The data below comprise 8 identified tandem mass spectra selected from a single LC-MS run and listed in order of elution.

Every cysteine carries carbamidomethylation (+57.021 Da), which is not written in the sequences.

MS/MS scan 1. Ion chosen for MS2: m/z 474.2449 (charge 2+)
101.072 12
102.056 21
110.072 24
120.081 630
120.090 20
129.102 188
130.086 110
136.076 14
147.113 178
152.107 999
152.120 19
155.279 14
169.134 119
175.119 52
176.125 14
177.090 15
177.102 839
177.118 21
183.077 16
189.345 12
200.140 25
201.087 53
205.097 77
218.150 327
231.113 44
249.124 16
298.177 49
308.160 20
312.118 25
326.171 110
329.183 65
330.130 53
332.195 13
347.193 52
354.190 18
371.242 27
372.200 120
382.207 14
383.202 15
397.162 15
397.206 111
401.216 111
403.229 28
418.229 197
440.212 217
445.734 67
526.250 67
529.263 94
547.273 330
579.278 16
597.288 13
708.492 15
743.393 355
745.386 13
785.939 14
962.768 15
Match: GFK[+68.0262]EAEAK (prob. 99%)
Theoretical neutral mass: 946.4760 Da; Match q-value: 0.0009
Explained peaks: {"147.113": "y1", "218.150": "y2", "347.193": "y3", "418.229": "y4", "547.273": "y5", "743.393": "y6", "372.200": "y6²⁺", "445.734": "y7²⁺", "205.097": "b2", "401.216": "b3", "129.102": "y1-H2O", "130.086": "y1-NH3", "200.140": "y2-H2O", "329.183": "y3-H2O", "529.263": "y5-H2O", "177.102": "a2", "183.077": "int(EA-H2O)", "201.087": "int(EA)", "298.177": "int(K[+68.0262]E-CO)", "308.160": "int(K[+68.0262]E-H2O)", "312.118": "int(EAE-H2O)", "326.171": "int(K[+68.0262]E)", "330.130": "int(EAE)", "397.206": "int(K[+68.0262]EA)", "526.250": "int(K[+68.0262]EAE)", "102.056": "immonium E", "120.081": "immonium F"}

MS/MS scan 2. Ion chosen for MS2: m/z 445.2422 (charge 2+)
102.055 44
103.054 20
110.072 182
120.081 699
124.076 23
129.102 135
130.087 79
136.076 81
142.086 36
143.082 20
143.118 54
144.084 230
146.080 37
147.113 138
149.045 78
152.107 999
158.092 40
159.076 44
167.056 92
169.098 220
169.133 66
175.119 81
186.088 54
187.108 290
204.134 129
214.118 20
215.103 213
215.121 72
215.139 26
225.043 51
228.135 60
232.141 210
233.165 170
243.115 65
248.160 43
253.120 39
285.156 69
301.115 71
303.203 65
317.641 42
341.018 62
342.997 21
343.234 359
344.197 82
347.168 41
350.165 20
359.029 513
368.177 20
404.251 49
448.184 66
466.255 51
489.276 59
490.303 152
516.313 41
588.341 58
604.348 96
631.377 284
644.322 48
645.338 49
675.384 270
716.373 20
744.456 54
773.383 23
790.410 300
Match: VDANFK[+68.0262]K (prob. 99%)
Theoretical neutral mass: 888.4705 Da; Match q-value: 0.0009
Explained peaks: {"147.113": "y1", "343.234": "y2", "490.303": "y3", "604.348": "y4", "675.384": "y5", "790.410": "y6", "215.103": "b2", "129.102": "y1-H2O", "130.087": "y1-NH3", "773.383": "y6-NH3", "187.108": "a2", "301.115": "int(DAN)", "448.184": "int(DANF)", "120.081": "immonium F"}

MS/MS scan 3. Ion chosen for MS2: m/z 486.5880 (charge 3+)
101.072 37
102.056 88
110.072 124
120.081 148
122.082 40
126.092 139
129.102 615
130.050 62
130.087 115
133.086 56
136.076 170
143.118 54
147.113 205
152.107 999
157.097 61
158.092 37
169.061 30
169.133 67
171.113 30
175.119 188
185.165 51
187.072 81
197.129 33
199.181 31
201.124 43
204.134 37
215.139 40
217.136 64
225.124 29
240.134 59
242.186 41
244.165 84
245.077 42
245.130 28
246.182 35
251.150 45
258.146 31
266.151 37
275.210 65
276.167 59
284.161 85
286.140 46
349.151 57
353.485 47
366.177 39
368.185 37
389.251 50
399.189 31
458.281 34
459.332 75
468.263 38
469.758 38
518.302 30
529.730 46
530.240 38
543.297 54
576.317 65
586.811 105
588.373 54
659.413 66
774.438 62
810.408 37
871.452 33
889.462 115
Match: EGVSK[+68.0262]DDAEALKK (prob. 99%)
Theoretical neutral mass: 1456.7409 Da; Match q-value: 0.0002
Explained peaks: {"147.113": "y1", "275.210": "y2", "459.332": "y4", "588.373": "y5", "659.413": "y6", "774.438": "y7", "889.462": "y8", "543.297": "y9²⁺", "586.811": "y10²⁺", "187.072": "b2", "286.140": "b3", "129.102": "y1-H2O", "130.087": "y1-NH3", "871.452": "y8-H2O", "169.061": "b2-H2O", "102.056": "a1", "258.146": "a3", "399.189": "int(SK[+68.0262]D)"}

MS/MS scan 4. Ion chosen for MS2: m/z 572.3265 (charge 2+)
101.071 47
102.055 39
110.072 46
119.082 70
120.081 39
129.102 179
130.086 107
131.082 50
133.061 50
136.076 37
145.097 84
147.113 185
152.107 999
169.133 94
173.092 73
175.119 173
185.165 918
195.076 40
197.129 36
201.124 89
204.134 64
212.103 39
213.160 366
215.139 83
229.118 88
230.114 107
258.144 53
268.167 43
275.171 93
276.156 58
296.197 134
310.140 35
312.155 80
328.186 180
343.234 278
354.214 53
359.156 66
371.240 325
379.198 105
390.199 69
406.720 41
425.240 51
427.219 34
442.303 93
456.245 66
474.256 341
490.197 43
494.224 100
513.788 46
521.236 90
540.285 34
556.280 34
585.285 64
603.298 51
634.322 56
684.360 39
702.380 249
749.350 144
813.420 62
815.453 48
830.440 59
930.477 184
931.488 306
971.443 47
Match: VLTQEMVK[+68.0262]K (prob. 99%)
Theoretical neutral mass: 1142.6369 Da; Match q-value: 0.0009
Explained peaks: {"147.113": "y1", "343.234": "y2", "442.303": "y3", "702.380": "y5", "830.440": "y6", "931.488": "y7", "213.160": "b2", "129.102": "y1-H2O", "130.086": "y1-NH3", "813.420": "y6-NH3", "406.720": "y6-H2O²⁺", "513.788": "y8-H2O²⁺", "296.197": "b3-H2O", "425.240": "b4-NH3", "185.165": "a2", "359.156": "int(TQE)", "490.197": "int(TQEM)", "556.280": "int(EMVK[+68.0262])", "101.071": "immonium Q", "102.055": "immonium E"}
Probably co-isolated: LVDIVEPTEK/2 at m/z 571.82, with y2 276.156, b3 328.186, y4 474.256, y5 603.298, y7 815.453, y8 930.477

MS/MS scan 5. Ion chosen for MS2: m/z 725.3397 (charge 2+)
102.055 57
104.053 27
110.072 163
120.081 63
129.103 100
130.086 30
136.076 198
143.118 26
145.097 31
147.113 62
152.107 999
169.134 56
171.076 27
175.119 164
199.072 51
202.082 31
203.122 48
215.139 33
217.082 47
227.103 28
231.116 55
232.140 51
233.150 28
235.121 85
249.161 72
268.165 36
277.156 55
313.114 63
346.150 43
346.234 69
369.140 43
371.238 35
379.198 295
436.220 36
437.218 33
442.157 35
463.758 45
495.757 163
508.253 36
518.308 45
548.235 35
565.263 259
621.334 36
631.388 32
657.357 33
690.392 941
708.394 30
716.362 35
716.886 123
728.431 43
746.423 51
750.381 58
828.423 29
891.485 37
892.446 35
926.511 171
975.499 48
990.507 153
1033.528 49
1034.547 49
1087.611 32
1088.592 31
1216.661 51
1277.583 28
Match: GGSEEPM[+15.9949]DLFK[+68.0262]R (prob. 90%)
Theoretical neutral mass: 1448.6606 Da; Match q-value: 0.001
Explained peaks: {"175.119": "y1", "371.238": "y2", "518.308": "y3", "631.388": "y4", "746.423": "y5", "990.507": "y7", "495.757": "y7²⁺", "202.082": "b3", "926.511": "y7-CH4SO", "463.758": "y7-CH4SO²⁺", "313.114": "b4-H2O", "442.157": "b5-H2O", "102.055": "immonium E", "104.053": "immonium M", "120.081": "immonium F"}

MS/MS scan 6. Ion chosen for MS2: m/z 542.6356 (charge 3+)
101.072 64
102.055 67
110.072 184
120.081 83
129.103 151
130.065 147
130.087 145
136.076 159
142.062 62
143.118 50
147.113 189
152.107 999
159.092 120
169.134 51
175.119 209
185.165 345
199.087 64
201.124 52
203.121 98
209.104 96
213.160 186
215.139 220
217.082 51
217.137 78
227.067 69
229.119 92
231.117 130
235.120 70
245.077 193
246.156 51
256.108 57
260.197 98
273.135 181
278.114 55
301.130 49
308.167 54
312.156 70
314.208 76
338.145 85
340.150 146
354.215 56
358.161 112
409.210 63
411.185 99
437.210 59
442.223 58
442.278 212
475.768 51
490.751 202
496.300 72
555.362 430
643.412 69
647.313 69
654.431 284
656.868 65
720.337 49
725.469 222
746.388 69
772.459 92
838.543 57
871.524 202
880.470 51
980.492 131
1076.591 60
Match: LEAHVK[+68.0262]ETYNILK (prob. 90%)
Theoretical neutral mass: 1624.8825 Da; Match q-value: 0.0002
Explained peaks: {"147.113": "y1", "260.197": "y2", "880.470": "y7", "1076.591": "y8", "656.868": "y10²⁺", "129.103": "y1-H2O", "130.087": "y1-NH3", "215.139": "a2", "102.055": "immonium E", "110.072": "immonium H", "136.076": "immonium Y"}

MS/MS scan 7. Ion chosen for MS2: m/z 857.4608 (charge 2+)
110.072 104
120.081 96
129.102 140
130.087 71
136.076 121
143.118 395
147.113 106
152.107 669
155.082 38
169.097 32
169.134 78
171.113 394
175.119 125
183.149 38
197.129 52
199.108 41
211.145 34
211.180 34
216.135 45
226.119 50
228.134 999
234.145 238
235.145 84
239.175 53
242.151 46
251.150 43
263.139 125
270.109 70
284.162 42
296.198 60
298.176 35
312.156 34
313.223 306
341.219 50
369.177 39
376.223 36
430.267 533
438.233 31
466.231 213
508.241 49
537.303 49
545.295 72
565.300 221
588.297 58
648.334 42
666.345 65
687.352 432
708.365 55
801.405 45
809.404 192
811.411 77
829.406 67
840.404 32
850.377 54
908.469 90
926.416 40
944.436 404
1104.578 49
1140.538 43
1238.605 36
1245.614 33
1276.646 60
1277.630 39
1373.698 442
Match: AVGLPGDK[+68.0262]VTYDPVSK (prob. 99%)
Theoretical neutral mass: 1712.8985 Da; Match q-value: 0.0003
Explained peaks: {"147.113": "y1", "234.145": "y2", "430.267": "y4", "545.295": "y5", "809.404": "y7", "908.469": "y8", "1276.646": "y11", "1373.698": "y12", "687.352": "y12²⁺", "171.113": "b2", "228.134": "b3", "341.219": "b4", "129.102": "y1-H2O", "130.087": "y1-NH3", "216.135": "y2-H2O", "143.118": "a2", "313.223": "a4", "155.082": "int(PG)", "169.134": "int(PV-CO)", "183.149": "int(LP-CO)", "197.129": "int(PV)", "211.145": "int(LP)", "270.109": "int(PGD)", "284.162": "int(PVS)", "296.198": "int(K[+68.0262]V)", "312.156": "int(DK[+68.0262])", "369.177": "int(GDK[+68.0262])", "466.231": "int(PGDK[+68.0262])", "565.300": "int(PGDK[+68.0262]V)", "666.345": "int(PGDK[+68.0262]VT)", "136.076": "immonium Y"}

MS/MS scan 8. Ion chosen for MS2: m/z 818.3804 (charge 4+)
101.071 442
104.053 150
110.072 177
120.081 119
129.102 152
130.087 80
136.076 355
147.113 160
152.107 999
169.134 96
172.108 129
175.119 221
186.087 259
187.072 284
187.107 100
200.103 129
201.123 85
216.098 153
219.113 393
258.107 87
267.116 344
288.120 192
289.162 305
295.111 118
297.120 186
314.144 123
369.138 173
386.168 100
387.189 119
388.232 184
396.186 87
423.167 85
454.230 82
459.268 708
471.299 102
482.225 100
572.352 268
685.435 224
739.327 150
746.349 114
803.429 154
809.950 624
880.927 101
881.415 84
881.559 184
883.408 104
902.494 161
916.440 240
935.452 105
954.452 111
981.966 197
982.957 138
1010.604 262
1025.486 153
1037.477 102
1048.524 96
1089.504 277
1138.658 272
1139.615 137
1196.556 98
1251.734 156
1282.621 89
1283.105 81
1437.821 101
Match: YMQGQVTADVSQMAEDQHLLAAHCDAK[+68.0262]GK (prob. 99%)
Theoretical neutral mass: 3269.4904 Da; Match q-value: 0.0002
Explained peaks: {"147.113": "y1", "471.299": "y4", "746.349": "y6", "883.408": "y7", "954.452": "y8", "1025.486": "y9", "880.927": "y15²⁺", "916.440": "y16²⁺", "981.966": "y17²⁺", "1089.504": "y19²⁺", "1196.556": "y21²⁺", "1282.621": "y23²⁺", "295.111": "b2", "423.167": "b3", "129.102": "y1-H2O", "130.087": "y1-NH3", "187.107": "y2-NH3", "1037.477": "y18-NH3²⁺", "267.116": "a2", "288.120": "int(TAD)", "314.144": "int(QGQ)", "387.189": "int(VTAD)", "101.071": "immonium Q", "104.053": "immonium M", "110.072": "immonium H", "136.076": "immonium Y"}

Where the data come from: Origin (species): Escherichia coli. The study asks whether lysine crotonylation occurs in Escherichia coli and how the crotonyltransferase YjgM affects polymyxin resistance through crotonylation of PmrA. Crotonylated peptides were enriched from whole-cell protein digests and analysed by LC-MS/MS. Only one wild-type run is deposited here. Whole-cell protein digested with trypsin; crotonyl-lysine peptides enriched with anti-crotonyl resin; nanoLC on a 15 cm C18 column with a 40 min gradient; NSI Q Exactive Plus MS/MS. Recorded for this sample: material: whole-cell protein; genotype: wild type; extract: crotonyl-lysine peptide enrichment. The proteins were cleaved with trypsin. Spectra were acquired by HCD fragmentation.